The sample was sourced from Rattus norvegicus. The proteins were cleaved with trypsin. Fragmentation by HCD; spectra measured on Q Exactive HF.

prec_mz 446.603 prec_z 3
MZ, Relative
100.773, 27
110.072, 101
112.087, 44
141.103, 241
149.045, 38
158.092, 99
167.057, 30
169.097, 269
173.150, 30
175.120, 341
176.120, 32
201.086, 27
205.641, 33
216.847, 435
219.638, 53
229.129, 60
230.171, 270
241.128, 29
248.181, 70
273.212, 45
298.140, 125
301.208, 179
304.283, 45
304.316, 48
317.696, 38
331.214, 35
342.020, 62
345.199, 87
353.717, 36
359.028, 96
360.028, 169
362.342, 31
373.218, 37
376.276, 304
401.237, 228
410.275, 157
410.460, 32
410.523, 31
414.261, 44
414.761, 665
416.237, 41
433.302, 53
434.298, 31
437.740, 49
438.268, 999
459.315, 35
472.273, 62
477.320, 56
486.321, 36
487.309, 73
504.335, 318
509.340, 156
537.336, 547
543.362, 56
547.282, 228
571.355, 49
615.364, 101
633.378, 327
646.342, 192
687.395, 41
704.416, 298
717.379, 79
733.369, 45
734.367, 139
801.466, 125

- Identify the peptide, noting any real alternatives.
  - (tmt)-AHVPAEQK(tmt) | 99%

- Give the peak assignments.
  - b2+, 438.268
- b3+, 537.336
- y3+, 633.378
- y2+, 504.335
- y1+, 376.276
- y4+, 704.416
- cleaved tag, 230.171
- PA internal, 169.097
- PA-CO internal, 141.103
- y5++, 401.237
- b1+, 301.208
- a2+, 410.275
- a3+, 509.340
- PAE internal, 298.140
- y5+, 801.466
- y3-H2O+, 615.364
- imm. H, 110.072
- y2-NH3+, 487.309
- b2++, 219.638
- a1+, 273.212
- y4-NH3+, 687.395
- b4++, 317.696
- y2-H2O+, 486.321
- AE internal, 201.086

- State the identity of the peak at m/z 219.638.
  The identity of the m/z 219.638 peak is b2++: the first 2 residues (AH), charge 2+.

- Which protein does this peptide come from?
  Sulfite oxidase, mitochondrial (Suox, Q07116), residues 496 to 503.

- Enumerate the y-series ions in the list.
  y1, y2, y3, y4 and y5.

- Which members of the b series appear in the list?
  b1, b2, b3 and b4.